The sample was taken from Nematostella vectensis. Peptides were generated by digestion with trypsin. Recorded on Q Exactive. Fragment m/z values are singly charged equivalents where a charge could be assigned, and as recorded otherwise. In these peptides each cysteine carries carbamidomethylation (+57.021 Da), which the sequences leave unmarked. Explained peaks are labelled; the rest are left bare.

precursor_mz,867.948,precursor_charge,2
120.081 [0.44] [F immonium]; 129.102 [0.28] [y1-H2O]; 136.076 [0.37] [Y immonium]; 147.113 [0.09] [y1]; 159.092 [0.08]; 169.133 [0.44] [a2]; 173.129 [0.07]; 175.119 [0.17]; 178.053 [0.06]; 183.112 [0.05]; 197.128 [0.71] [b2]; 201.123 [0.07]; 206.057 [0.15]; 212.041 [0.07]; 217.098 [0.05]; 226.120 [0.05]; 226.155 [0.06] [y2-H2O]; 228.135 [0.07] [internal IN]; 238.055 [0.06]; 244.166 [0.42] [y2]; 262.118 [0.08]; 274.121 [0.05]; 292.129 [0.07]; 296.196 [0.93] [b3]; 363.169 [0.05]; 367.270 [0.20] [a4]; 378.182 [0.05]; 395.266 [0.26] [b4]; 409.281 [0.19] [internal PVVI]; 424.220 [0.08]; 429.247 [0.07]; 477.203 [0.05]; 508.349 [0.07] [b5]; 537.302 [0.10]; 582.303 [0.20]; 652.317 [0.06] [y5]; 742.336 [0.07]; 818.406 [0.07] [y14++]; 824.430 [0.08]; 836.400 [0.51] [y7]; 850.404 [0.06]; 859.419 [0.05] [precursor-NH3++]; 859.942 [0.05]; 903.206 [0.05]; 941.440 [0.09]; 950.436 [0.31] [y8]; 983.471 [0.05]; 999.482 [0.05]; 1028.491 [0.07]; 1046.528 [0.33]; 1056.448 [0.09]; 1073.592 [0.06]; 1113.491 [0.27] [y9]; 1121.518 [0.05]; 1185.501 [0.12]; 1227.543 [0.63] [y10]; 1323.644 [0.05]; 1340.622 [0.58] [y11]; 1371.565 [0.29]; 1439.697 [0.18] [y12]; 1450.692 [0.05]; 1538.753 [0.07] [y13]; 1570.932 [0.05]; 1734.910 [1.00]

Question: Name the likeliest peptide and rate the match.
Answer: VPVVINYNPSCTFPK
Reliability: confident, 99%

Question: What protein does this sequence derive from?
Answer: Choline/carnitine acyltransferase domain-containing protein (NEMVEDRAFT_v1g95805, A7RW65), residues 84 to 98; number of other genes with the same peptide: 1.

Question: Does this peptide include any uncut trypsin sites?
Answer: No.

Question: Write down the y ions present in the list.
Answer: y1, y2, y5, y7, y8, y9, y10, y11, y12, y13 and y14.

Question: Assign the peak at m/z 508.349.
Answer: Identity of m/z 508.349: b5 - the first 5 residues (VPVVI), charge 1+.